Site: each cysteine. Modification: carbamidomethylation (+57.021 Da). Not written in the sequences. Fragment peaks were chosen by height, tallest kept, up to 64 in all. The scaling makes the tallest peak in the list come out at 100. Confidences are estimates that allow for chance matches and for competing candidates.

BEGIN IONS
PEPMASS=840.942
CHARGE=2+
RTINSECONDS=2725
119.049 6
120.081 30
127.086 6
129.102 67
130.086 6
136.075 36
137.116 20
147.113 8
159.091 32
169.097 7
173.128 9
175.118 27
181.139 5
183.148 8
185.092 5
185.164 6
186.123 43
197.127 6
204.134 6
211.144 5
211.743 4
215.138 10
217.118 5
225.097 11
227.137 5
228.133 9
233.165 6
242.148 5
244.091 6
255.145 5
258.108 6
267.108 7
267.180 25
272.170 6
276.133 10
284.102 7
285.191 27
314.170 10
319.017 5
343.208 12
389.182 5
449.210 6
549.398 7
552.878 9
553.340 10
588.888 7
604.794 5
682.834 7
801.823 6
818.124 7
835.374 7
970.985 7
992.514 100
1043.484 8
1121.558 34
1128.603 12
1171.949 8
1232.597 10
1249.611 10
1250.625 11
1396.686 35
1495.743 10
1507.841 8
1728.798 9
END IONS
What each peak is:
ion	m/z
immonium F	120.081
immonium Y	136.075
b2-NH3	169.097
y1	175.118
int(PL-CO)	183.148
b2	186.123
int(PL)	211.144
y2-NH3	255.145
int(QE)	258.108
b3-H2O	267.180
y2	272.170
int(FQ)	276.133
b3	285.191
y3	343.208
y8	992.514
y9	1121.558
y10-NH3	1232.597
y10	1249.611
y11	1396.686
y12	1495.743
Match: GKVFQEPLFYEAPR (secure)
Elemental formula: C80H117N19O21 | Intensity explained: 52% | Bonds covered: 8 of 13 | Species: Homo sapiens

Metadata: Organism of origin: Homo sapiens. The digest was prepared with trypsin. Fragmentation type: HCD.